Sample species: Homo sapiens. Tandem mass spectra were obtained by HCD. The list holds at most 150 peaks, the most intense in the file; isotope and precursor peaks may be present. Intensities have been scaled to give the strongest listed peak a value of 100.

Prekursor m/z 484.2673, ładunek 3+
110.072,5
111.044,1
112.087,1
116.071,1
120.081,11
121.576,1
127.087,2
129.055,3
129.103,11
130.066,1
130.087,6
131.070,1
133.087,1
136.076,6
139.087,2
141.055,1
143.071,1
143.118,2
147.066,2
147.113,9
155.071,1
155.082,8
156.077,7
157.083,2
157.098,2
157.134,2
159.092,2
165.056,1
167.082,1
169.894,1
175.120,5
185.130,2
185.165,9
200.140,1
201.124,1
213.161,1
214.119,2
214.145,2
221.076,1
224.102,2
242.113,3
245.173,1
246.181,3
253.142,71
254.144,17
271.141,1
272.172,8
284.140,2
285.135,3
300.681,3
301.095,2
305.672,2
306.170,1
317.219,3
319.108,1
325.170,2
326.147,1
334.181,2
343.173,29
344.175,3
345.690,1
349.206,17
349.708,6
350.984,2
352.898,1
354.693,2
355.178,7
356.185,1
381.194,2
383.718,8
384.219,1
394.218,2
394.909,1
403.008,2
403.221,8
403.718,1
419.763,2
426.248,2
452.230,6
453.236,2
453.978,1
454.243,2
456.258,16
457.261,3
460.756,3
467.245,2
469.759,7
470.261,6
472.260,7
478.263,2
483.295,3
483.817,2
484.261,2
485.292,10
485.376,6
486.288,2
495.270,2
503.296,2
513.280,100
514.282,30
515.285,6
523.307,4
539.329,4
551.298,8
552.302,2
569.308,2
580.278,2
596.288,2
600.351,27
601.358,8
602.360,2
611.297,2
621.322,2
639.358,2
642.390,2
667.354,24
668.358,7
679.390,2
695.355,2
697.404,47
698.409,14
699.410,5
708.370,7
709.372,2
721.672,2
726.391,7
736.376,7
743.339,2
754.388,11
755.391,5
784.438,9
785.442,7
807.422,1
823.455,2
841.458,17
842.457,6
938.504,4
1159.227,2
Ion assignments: 112.087 -> imm(R-NH3), 127.087 -> GP-CO internal, 129.103 -> y1-H2O, 130.087 -> y1-NH3, 147.113 -> y1, 155.082 -> GP internal, 159.092 -> imm(W), 224.102 -> PGS-H2O internal, 242.113 -> PGS internal, 246.181 -> y2, 284.140 -> PW internal, 300.681 -> y5²⁺, 305.672 -> b6²⁺, 317.219 -> y3, 326.147 -> b3-NH3, 334.181 -> b7²⁺, 343.173 -> b3, 344.175 -> b3 isotope, 349.206 -> y6²⁺, 349.708 -> y6²⁺ isotope, 355.178 -> PWA internal, 381.194 -> PPW internal, 383.718 -> y7-H2O²⁺, 384.219 -> y7-H2O²⁺ isotope, 452.230 -> PPWA internal, 453.236 -> PPWA internal isotope, 454.243 -> PWAV internal, 456.258 -> b4, 457.261 -> b4 isotope, 460.756 -> y9-H2O²⁺, 469.759 -> y9²⁺, 470.261 -> y9²⁺ isotope, 478.263 -> precursor-H2O³⁺, 495.270 -> b5-H2O, 503.296 -> y4, 513.280 -> b5, 514.282 -> b5 isotope, 515.285 -> b5 2nd isotope, 551.298 -> PPWAV internal, 552.302 -> PPWAV internal isotope, 600.351 -> y5, 601.358 -> y5 isotope, 602.360 -> y5 2nd isotope, 639.358 -> a7, 667.354 -> b7, 668.358 -> b7 isotope, 697.404 -> y6, 698.409 -> y6 isotope, 699.410 -> y6 2nd isotope, 726.391 -> a8, 736.376 -> b8-H2O, 754.388 -> b8, 755.391 -> b8 isotope, 784.438 -> y7, 785.442 -> y7 isotope, 823.455 -> y8-H2O, 841.458 -> y8, 842.457 -> y8 isotope, 938.504 -> y9
Match: RADLGPGSPPWAVK [firm]
Theoretical neutral mass: 1449.7728 Da
Organism: Homo sapiens
Order not fixed by the main ion series: R1-D3